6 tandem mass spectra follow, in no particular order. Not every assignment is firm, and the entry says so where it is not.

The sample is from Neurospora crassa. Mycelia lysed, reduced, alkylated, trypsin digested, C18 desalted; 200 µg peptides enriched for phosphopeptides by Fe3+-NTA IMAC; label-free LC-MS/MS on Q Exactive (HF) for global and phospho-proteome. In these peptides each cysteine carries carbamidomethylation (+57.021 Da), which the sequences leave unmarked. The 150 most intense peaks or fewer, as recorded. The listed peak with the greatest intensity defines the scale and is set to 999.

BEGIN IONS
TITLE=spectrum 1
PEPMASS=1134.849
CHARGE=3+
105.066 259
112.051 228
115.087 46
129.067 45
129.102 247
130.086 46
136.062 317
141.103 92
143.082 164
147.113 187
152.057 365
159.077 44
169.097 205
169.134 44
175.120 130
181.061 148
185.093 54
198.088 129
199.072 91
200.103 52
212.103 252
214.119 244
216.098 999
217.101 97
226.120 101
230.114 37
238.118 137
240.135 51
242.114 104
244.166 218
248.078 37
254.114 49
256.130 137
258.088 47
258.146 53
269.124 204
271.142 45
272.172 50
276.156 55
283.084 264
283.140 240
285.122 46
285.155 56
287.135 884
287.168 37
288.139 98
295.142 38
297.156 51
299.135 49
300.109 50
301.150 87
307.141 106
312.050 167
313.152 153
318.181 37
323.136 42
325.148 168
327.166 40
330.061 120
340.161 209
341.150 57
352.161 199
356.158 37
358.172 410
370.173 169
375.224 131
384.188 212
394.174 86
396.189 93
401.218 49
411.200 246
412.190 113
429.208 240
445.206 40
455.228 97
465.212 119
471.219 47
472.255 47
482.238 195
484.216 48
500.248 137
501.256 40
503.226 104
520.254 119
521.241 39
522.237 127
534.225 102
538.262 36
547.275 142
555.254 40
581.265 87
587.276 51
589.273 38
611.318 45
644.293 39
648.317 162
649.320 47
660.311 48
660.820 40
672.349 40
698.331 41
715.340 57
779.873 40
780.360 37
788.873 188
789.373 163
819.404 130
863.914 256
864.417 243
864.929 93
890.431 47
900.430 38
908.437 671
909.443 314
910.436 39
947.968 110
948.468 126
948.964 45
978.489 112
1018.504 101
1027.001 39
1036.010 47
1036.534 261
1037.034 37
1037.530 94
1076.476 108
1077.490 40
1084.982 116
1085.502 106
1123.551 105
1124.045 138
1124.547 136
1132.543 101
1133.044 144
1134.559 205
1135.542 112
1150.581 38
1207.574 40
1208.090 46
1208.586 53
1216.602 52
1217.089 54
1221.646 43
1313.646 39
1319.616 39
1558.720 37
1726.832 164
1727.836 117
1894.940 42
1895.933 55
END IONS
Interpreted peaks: -
Suggested sequence: no reliable match

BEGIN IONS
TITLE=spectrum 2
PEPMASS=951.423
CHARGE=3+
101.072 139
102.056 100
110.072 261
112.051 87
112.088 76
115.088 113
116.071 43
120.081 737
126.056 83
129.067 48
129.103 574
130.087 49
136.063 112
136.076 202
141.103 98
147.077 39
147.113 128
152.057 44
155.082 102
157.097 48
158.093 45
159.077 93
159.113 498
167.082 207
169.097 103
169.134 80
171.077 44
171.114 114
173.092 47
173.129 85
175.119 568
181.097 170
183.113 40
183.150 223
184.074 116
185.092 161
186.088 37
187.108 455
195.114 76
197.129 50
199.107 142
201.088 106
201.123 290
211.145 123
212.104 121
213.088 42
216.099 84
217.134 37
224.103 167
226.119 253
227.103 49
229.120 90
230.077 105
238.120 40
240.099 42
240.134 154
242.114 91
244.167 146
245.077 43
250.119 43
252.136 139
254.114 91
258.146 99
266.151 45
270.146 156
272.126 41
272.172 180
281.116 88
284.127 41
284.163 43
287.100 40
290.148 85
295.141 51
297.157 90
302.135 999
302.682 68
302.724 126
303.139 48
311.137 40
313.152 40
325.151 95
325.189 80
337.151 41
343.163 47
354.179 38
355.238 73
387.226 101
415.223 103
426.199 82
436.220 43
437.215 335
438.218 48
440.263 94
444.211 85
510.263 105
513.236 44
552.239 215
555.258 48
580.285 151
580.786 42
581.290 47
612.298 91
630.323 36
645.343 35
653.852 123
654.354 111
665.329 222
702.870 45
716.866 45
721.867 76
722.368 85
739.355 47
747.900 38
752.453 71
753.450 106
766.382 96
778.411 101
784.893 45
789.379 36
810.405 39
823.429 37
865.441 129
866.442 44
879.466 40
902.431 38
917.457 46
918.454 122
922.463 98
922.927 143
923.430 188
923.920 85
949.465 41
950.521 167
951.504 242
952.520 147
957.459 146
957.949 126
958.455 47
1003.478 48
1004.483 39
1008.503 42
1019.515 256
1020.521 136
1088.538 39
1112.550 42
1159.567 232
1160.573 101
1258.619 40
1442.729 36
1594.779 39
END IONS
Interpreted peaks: 175.119 is y1 +R | 290.148 is y2 +D | 437.215 is y3 +F | 552.239 is y4 +D | 665.329 is y5 +L | 778.411 is y6 +I | 865.441 is y7 +S | 922.463 is y8 +G | 1019.515 is y9 +P | 510.263 is y9++ | 187.108 is b2 +SV | 302.135 is b3 +D | 415.223 is b4 +L | 158.093 is y1-NH3 | 1088.538 is y10-H3PO4 | 1159.567 is y11-H3PO4 | 580.285 is y11-H3PO4++ | 1442.729 is y14-H3PO4 | 721.867 is y14-H3PO4++ | 169.097 is b2-H2O | 284.127 is b3-H2O | 739.355 is b8-H2O | 159.113 is a2 | 387.226 is a4 | 224.103 is int(PGS-H2O) | 240.134 is int(SVA-H2O) | 242.114 is int(PGS) | 254.114 is int(PSS-H2O) | 258.146 is int(SVA) | 266.151 is int(PSV-H2O) | 272.126 is int(PSS) | 284.163 is int(PSV) | 343.163 is int(PSSA) | 444.211 is int(PSSAT) | 112.088 is immonium R-NH3 | 120.081 is immonium F | 303.139 is b3 M+1 | 438.218 is y3 M+1 | 580.786 is y11-H3PO4++ M+1 | 581.290 is y11-H3PO4++ M+2 | 722.368 is y14-H3PO4++ M+1 | 866.442 is y7 M+1 | 1020.521 is y9 M+1 | 1160.573 is y11-H3PO4 M+1
Suggested sequence: SVDLPSSATSVTS(+79.97)PSVAS(+79.97)PGSILDFDR (prob. 45%); or SVDLPS(+79.97)SATSVTSPSVAS(+79.97)PGSILDFDR (prob. 15%); or SVDLPSSATS(+79.97)VTSPSVAS(+79.97)PGSILDFDR (prob. 10%); or SVDLPSS(+79.97)ATSVTSPSVAS(+79.97)PGSILDFDR (prob. 10%); or something else (prob. 20%)

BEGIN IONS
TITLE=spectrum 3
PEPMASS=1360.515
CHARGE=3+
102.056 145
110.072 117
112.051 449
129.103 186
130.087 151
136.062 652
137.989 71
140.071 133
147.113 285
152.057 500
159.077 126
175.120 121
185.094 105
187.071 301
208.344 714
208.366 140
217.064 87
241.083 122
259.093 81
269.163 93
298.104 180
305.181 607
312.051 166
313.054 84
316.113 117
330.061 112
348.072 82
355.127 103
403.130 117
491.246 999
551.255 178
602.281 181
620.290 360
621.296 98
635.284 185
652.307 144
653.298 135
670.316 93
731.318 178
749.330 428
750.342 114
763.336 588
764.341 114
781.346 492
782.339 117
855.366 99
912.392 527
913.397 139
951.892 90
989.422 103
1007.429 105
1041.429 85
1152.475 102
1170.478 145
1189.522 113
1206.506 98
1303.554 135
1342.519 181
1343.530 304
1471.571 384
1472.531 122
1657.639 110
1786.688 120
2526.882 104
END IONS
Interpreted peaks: -
Suggested sequence: not identified

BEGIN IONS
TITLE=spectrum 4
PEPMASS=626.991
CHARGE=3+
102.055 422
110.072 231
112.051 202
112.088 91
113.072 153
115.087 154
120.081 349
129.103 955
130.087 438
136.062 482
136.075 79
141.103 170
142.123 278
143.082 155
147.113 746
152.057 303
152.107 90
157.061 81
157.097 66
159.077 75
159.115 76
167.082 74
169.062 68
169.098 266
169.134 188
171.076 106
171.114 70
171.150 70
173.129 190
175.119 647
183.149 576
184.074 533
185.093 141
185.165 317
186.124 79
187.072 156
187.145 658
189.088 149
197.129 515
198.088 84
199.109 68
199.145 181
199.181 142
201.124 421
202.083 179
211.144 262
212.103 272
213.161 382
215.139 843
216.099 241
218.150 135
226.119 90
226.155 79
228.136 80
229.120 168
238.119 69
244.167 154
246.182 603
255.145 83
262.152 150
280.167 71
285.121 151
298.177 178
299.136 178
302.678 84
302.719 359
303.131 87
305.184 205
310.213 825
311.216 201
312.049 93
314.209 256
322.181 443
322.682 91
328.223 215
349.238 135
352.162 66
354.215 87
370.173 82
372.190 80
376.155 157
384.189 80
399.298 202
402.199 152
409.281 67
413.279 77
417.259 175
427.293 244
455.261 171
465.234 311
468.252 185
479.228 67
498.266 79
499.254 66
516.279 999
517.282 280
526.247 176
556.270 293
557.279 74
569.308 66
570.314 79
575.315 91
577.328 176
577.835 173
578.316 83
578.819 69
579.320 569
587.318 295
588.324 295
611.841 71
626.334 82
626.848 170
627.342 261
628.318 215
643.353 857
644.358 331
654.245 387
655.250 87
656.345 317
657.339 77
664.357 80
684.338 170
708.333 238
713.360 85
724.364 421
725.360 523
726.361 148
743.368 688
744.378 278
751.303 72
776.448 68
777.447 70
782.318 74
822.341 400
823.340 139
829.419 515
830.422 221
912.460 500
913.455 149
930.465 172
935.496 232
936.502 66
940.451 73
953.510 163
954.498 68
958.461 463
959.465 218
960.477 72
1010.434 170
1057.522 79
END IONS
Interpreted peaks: 147.113 is y1 +K | 218.150 is y2 +A | 305.184 is y3 +S | 516.279 is y5 +PN | 587.318 is y6 +A | 526.247 is y10++ | 215.139 is b2 +LT | 328.223 is b3 +L | 427.293 is b4 +V | 129.103 is y1-H2O | 130.087 is y1-NH3 | 201.124 is y2-NH3 | 402.199 is y4-NH3 | 498.266 is y5-H2O | 499.254 is y5-NH3 | 569.308 is y6-H2O | 656.345 is y7-H3PO4 | 743.368 is y8-H3PO4 | 372.190 is y8-H3PO4++ | 953.510 is y10-H3PO4 | 197.129 is b2-H2O | 310.213 is b3-H2O | 409.281 is b4-H2O | 187.145 is a2 | 399.298 is a4 | 280.167 is int(SPL-H2O) | 285.121 is int(TNS-H2O) | 298.177 is int(SPL) | 299.136 is int(NSP) | 303.131 is int(TNS) | 314.209 is int(TLV) | 370.173 is int(APNS) | 413.279 is int(TLVV) | 311.216 is b3-H2O M+1 | 517.282 is y5 M+1 | 657.339 is y7-H3PO4 M+1 | 744.378 is y8-H3PO4 M+1 | 954.498 is y10-H3PO4 M+1
Suggested sequence: LTLVVTNSPLSS(+79.97)APNSAK (prob. 85%); or LTLVVTNSPLS(+79.97)SAPNSAK (prob. 10%)
Modifications: phosphorylation on S12
Matched intensity: 34%

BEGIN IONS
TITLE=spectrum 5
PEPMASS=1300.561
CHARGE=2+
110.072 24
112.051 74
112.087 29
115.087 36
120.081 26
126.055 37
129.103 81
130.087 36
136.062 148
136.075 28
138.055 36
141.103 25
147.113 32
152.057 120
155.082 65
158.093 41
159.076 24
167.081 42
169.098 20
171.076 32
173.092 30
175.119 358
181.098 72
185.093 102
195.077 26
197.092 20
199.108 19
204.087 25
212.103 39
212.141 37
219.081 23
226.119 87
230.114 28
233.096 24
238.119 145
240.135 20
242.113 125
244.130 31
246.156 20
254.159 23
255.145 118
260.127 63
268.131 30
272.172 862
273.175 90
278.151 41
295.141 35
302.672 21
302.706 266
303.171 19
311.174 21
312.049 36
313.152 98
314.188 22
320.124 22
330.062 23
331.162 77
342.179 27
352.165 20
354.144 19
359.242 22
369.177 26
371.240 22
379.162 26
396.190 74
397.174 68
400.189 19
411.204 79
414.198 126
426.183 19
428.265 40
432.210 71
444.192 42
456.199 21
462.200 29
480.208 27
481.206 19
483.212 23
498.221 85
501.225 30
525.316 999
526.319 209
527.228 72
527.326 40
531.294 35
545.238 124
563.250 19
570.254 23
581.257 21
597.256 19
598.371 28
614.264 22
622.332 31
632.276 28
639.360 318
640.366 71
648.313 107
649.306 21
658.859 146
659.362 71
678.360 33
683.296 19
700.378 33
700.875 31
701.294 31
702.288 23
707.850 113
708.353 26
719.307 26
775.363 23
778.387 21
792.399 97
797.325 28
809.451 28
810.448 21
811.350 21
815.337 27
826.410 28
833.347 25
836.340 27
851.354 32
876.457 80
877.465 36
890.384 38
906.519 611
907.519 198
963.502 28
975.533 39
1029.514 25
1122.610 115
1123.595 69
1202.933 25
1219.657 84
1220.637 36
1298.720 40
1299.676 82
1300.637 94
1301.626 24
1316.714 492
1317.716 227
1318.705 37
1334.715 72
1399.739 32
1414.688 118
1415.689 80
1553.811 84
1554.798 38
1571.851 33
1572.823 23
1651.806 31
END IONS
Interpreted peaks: 175.119 is y1 +R | 272.172 is y2 +P | 371.240 is y3 +V | 428.265 is y4 +G | 525.316 is y5 +P | 639.360 is y6 +N | 906.519 is y9 +PGL | 1414.688 is y13 | 707.850 is y13++ | 260.127 is b3 +TSA | 331.162 is b4 +A | 432.210 is b5 +T | 563.250 is b6 +M | 851.354 is b9 +SSN | 158.093 is y1-NH3 | 254.159 is y2-H2O | 255.145 is y2-NH3 | 622.332 is y6-NH3 | 975.533 is y10-H3PO4 | 1122.610 is y11-H3PO4 | 1219.657 is y12-H3PO4 | 1316.714 is y13-H3PO4 | 658.859 is y13-H3PO4++ | 1651.806 is y16-H3PO4 | 826.410 is y16-H3PO4++ | 171.076 is b2-H2O | 242.113 is b3-H2O | 313.152 is b4-H2O | 414.198 is b5-H2O | 545.238 is b6-H2O | 632.276 is b7-H2O | 719.307 is b8-H2O | 833.347 is b9-H2O | 303.171 is a4 | 155.082 is int(PG) | 159.076 is int(SA) | 173.092 is int(AT) | 212.103 is int(NP) | 219.081 is int(MS) | 226.119 is int(AAT-H2O) | 230.114 is int(SAA) | 233.096 is int(TM) | 244.130 is int(AAT) | 320.124 is int(TMS) | 342.179 is int(PPF) | 112.087 is immonium R-NH3 | 120.081 is immonium F | 273.175 is y2 M+1 | 526.319 is y5 M+1 | 527.326 is y5 M+2 | 640.366 is y6 M+1 | 659.362 is y13-H3PO4++ M+1 | 708.353 is y13++ M+1 | 907.519 is y9 M+1 | 1123.595 is y11-H3PO4 M+1 | 1317.716 is y13-H3PO4 M+1 | 1318.705 is y13-H3PO4 M+2 | 1415.689 is y13 M+1
Suggested sequence: TSAATMSSNPGT(+79.97)PPFS(+79.97)PGLNPGVPR (prob. 90%)
Modifications: phosphorylation on T12 and phosphorylation on S16
Matched intensity: 64%

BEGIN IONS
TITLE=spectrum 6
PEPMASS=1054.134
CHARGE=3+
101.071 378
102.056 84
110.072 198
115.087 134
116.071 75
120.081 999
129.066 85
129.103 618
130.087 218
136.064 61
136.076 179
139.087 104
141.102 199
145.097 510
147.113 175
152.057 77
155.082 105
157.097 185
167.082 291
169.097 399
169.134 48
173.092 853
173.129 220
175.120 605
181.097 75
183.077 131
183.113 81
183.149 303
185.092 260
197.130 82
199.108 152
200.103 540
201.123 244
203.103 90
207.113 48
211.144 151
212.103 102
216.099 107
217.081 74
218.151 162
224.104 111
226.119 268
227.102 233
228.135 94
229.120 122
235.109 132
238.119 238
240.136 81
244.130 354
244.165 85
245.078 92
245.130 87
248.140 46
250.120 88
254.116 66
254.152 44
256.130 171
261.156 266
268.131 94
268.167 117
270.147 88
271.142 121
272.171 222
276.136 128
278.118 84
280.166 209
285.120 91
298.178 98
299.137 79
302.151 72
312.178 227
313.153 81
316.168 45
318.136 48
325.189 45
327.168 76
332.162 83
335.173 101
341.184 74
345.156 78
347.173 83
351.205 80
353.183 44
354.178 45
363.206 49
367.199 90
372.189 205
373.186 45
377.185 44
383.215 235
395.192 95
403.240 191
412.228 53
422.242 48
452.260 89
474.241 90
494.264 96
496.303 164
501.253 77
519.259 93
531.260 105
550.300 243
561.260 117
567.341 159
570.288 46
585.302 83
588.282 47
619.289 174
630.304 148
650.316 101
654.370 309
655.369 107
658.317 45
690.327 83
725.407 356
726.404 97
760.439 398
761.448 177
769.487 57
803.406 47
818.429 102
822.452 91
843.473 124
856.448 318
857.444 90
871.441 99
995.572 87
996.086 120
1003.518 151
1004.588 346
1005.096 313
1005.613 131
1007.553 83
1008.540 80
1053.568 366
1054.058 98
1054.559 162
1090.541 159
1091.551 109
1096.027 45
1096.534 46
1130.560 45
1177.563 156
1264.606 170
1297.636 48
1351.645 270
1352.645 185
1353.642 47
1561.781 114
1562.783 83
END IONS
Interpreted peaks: 175.120 is y1 +R | 312.178 is y2 +H | 383.215 is y3 +A | 496.303 is y4 +L | 567.341 is y5 +A | 654.370 is y6 +S | 725.407 is y7 +A | 363.206 is y7++ | 856.448 is y8 +M | 1003.518 is y9 +F | 1090.541 is y10 +S | 1264.606 is y12 +SS | 1351.645 is y13 +S | 1561.781 is y15 +PI | 173.092 is b2 +TA | 244.130 is b3 +A | 372.189 is b4 +Q | 519.259 is b5 +F | 1096.027 is y21-H3PO4++ | 155.082 is b2-H2O | 226.119 is b3-H2O | 354.178 is b4-H2O | 501.253 is b5-H2O | 588.282 is b6-H2O | 871.441 is b9-H3PO4 | 145.097 is a2 | 271.142 is int(AAQ) | 280.166 is int(PIS-H2O) | 298.178 is int(PIS) | 347.173 is int(AQF) | 377.185 is int(TFQ) | 561.260 is int(PSTFQ) | 101.071 is immonium Q | 110.072 is immonium H | 120.081 is immonium F | 245.130 is b3 M+1 | 373.186 is b4 M+1 | 655.369 is y6 M+1 | 726.404 is y7 M+1 | 857.444 is y8 M+1 | 1091.551 is y10 M+1 | 1096.534 is y21-H3PO4++ M+1 | 1352.645 is y13 M+1 | 1353.642 is y13 M+2 | 1562.783 is y15 M+1
Suggested sequence: TAAQFSVS(+79.97)PSTFQS(+79.97)PISSSSFMASALAHR (prob. 50%); or TAAQFS(+79.97)VSPSTFQS(+79.97)PISSSSFMASALAHR (prob. 20%); or TAAQFSVSPS(+79.97)TFQS(+79.97)PISSSSFMASALAHR (prob. 5%); or TAAQFS(+79.97)VS(+79.97)PSTFQSPISSSSFMASALAHR (prob. 5%); or something else (prob. 20%)